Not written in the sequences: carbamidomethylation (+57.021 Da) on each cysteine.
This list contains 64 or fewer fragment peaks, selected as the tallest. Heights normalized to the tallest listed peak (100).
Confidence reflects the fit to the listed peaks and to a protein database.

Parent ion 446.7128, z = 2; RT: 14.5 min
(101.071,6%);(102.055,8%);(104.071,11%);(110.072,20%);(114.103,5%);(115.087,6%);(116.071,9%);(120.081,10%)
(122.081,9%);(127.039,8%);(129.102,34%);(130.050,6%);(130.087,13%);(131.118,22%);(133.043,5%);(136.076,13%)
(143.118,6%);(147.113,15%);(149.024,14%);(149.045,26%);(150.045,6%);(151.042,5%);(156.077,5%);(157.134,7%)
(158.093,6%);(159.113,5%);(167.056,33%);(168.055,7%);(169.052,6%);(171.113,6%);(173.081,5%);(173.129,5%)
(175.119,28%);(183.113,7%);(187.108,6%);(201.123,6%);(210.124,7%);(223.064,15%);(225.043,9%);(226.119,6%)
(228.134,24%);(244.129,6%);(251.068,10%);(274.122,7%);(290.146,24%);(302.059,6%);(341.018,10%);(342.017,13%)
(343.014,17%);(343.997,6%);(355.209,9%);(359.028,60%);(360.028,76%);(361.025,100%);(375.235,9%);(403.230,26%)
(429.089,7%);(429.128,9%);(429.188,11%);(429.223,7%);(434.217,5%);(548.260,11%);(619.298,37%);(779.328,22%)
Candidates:
  LCANVCR: very likely, 85%
Modified residues: only the fixed ones
Chemical formula: C34H61N13O11S2
Precursor mass error: +6.2 ppm
Explained intensity: 13%
Bond coverage: 5 of 6
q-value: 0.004
Residues the ladder does not order: V5-C6
Ions assigned:
(101.071,6%) = unknown;(102.055,8%) = unknown;(104.071,11%) = unknown;(110.072,20%) = unknown;(114.103,5%) = unknown;(115.087,6%) = unknown;(116.071,9%) = unknown;(120.081,10%) = unknown
(122.081,9%) = unknown;(127.039,8%) = unknown;(129.102,34%) = unknown;(130.050,6%) = unknown;(130.087,13%) = unknown;(131.118,22%) = unknown;(133.043,5%) = immonium C(cam);(136.076,13%) = unknown
(143.118,6%) = unknown;(147.113,15%) = unknown;(149.024,14%) = unknown;(149.045,26%) = unknown;(150.045,6%) = unknown;(151.042,5%) = unknown;(156.077,5%) = unknown;(157.134,7%) = unknown
(158.093,6%) = y1-NH3;(159.113,5%) = unknown;(167.056,33%) = unknown;(168.055,7%) = unknown;(169.052,6%) = unknown;(171.113,6%) = unknown;(173.081,5%) = unknown;(173.129,5%) = unknown
(175.119,28%) = y1;(183.113,7%) = unknown;(187.108,6%) = unknown;(201.123,6%) = unknown;(210.124,7%) = unknown;(223.064,15%) = unknown;(225.043,9%) = unknown;(226.119,6%) = unknown
(228.134,24%) = unknown;(244.129,6%) = unknown;(251.068,10%) = unknown;(274.122,7%) = b2;(290.146,24%) = unknown;(302.059,6%) = unknown;(341.018,10%) = unknown;(342.017,13%) = unknown
(343.014,17%) = unknown;(343.997,6%) = unknown;(355.209,9%) = unknown;(359.028,60%) = unknown;(360.028,76%) = unknown;(361.025,100%) = unknown;(375.235,9%) = unknown;(403.230,26%) = unknown
(429.089,7%) = unknown;(429.128,9%) = unknown;(429.188,11%) = unknown;(429.223,7%) = unknown;(434.217,5%) = y3;(548.260,11%) = y4;(619.298,37%) = y5;(779.328,22%) = y6

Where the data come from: The sample: material: painting ground layer (canvas). The proteins had been digested by trypsin. Recorded with HCD fragmentation (instrument: Q Exactive HF).